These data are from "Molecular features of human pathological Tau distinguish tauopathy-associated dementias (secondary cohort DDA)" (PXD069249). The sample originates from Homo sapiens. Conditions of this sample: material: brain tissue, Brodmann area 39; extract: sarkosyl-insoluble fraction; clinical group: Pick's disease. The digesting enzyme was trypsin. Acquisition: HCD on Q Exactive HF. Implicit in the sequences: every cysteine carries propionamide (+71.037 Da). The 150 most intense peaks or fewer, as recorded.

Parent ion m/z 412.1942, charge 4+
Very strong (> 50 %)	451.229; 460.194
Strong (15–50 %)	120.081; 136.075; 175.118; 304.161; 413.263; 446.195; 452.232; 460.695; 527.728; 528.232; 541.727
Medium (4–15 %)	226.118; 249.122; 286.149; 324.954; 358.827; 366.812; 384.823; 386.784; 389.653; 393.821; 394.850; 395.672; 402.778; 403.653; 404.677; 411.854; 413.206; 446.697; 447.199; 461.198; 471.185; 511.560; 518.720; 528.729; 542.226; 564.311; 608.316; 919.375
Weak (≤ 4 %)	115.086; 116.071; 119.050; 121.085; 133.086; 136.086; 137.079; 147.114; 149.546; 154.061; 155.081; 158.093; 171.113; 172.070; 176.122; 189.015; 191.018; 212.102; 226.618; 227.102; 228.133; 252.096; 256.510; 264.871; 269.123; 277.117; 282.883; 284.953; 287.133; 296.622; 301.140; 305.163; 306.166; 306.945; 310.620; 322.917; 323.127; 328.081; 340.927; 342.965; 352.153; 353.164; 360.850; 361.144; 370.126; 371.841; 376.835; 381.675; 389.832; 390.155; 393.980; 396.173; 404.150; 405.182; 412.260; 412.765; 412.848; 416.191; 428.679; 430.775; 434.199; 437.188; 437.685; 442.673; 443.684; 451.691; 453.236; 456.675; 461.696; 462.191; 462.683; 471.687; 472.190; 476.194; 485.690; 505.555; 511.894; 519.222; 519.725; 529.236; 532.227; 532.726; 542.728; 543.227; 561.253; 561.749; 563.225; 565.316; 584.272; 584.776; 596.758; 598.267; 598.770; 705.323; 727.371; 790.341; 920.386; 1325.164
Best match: LGGPEAGLGEYLFER + a potassium ion in place of a proton (+37.956 Da) (site open)
Probability correct: 90%
Next best: -
From protein: Ferritin light chain (FTL, P02792) | Location: 155-169
Ions assigned: 451.229 = y3 | 175.118 = y1 | 120.081 = imm. F | 304.161 = y2 | 136.075 = imm. Y | 452.232 = y3 isotope | 286.149 = y2-H2O | 564.311 = y4 | 226.118 = y3++ | 305.163 = y2 isotope | 790.341 = b9 | 287.133 = y2-NH3 | 453.236 = y3 2nd isotope | 434.199 = y3-NH3 | 565.316 = y4 isotope | 727.371 = y5 | 158.093 = y1-NH3 | 121.085 = imm. F isotope | 212.102 = int(GGP) | 563.225 = b6 | 171.113 = b2 | 137.079 = imm. Y isotope | 228.133 = b3 | 306.166 = y2 2nd isotope | 226.618 = y3++ isotope | 176.122 = y1 isotope